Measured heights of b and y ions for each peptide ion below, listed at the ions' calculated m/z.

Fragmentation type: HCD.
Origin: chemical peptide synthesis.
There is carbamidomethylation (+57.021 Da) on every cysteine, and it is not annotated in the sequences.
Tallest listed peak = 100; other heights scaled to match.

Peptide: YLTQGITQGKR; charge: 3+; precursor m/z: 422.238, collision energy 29
175.119 23 y1
277.155 16 b2
295.174 11 y5 2+
303.214 3 y2
351.716 3 y6 2+
360.235 22 y3
380.227 17 y7 2+
444.257 14 y8 2+
488.294 19 y4
494.780 35 y9 2+
551.322 8 y10 2+
563.282 1 b5
589.342 58 y5
702.426 12 y6
759.447 100 y7
887.506 8 y8

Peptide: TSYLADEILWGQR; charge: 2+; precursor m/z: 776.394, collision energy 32
175.119 11 y1
189.087 11 b2
303.178 5 y2
352.150 26 b3
360.199 35 y3
465.234 6 b4
536.271 3 b5
546.278 43 y4
651.298 2 b6
659.362 38 y5
772.446 23 y6
780.341 4 b7
893.425 1 b8
901.489 27 y7
1016.516 61 y8
1087.553 100 y9
1200.637 31 y10
1363.700 9 y11
1450.733 1 y12

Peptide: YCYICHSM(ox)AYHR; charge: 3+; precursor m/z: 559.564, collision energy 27
175.119 5 y1
312.178 2 y2
324.101 25 b2
390.677 1 y6 2+
459.206 5 y7 2+
475.241 1 y3
487.165 3 b3
539.221 23 y8 2+
546.278 3 y4
595.763 22 y9 2+
677.295 100 y10 2+
693.314 1 y5
757.310 43 y11 2+
780.346 5 y6
917.405 4 y7
1077.435 4 y8

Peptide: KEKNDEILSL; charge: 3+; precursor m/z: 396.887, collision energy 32
132.102 100 y1
219.134 43 y2
258.145 7 b2
308.158 7 b5 2+
372.680 10 b6 2+
386.240 6 b3
429.222 13 b7 2+
500.283 3 b4
615.310 15 b5
744.352 39 b6
857.436 41 b7
970.520 3 b8

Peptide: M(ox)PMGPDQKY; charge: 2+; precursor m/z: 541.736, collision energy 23
182.081 100 y1
245.095 25 b2
310.176 12 y2
376.136 22 b3
419.692 7 y7 2+
433.157 8 b4
438.235 34 y3
468.218 7 y8 2+
645.237 39 b6
650.314 10 y5
707.336 32 y6
773.296 27 b7
838.376 27 y7

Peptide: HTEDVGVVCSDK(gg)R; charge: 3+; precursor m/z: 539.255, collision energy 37
175.119 11 y1
239.114 15 b2
291.630 2 b5 2+
320.140 2 b6 2+
368.156 4 b3
390.177 9 y5 2+
417.257 68 y2
439.711 1 y6 2+
483.183 28 b4
532.284 12 y3
582.252 12 b5
619.316 51 y4
639.273 89 b6
721.322 5 b12 2+
738.342 44 b7
779.346 100 y5
837.410 6 b8
878.415 39 y6
977.483 2 y7
1034.505 2 y8

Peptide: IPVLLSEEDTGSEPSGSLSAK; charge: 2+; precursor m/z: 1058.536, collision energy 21
147.113 7 y1
211.144 6 b2
218.150 10 y2
305.182 23 y3
310.213 23 b3
418.266 7 y4
423.297 34 b4
505.298 5 y5
536.381 37 b5
562.320 8 y6
623.413 12 b6
649.352 2 y7
746.404 100 y8
752.455 17 b7
847.392 2 y17 2+
875.447 16 y9
881.498 20 b8
903.934 14 y18 2+
953.468 2 y19 2+
962.479 15 y10
996.525 25 b9
1001.994 25 y20 2+
1019.500 32 y11
1097.573 20 b10
1120.548 25 y12
1154.594 9 b11
1235.575 21 y13
1241.626 9 b12
1364.618 20 y14
1370.669 43 b13
1467.721 2 b14
1493.660 14 y15
1554.753 3 b15
1580.692 42 y16
1611.775 2 b16
1693.776 17 y17
1698.807 3 b17
1806.860 8 y18
1811.891 5 b18
1898.923 2 b19
1905.929 2 y19
1969.960 4 b20

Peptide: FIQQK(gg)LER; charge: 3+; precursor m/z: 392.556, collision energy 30
175.119 43 y1
261.160 19 b2
304.162 68 y2
330.195 5 y4 2+
389.218 10 b3
417.246 100 y3
514.796 3 y7 2+
517.277 4 b4
659.383 24 y4
787.442 21 y5
915.501 5 y6

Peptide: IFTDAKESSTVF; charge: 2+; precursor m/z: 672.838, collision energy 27
166.086 79 y1
261.160 80 b2
265.155 37 y2
362.207 11 b3
477.234 6 b4
490.240 3 b9 2+
540.764 6 b10 2+
548.271 14 b5
676.366 5 b6
797.404 9 y7
805.409 12 b7
868.441 16 y8
892.441 12 b8
979.473 10 b9
983.468 18 y9
1080.521 83 b10
1084.516 100 y10
1179.589 25 b11
1231.584 17 y11

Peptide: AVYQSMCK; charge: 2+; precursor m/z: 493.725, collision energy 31
147.113 5 y1
171.113 25 b2
307.143 36 y2
334.176 2 b3
408.673 8 y6 2+
438.184 14 y3
525.216 70 y4
653.275 29 y5
816.338 100 y6
915.406 4 y7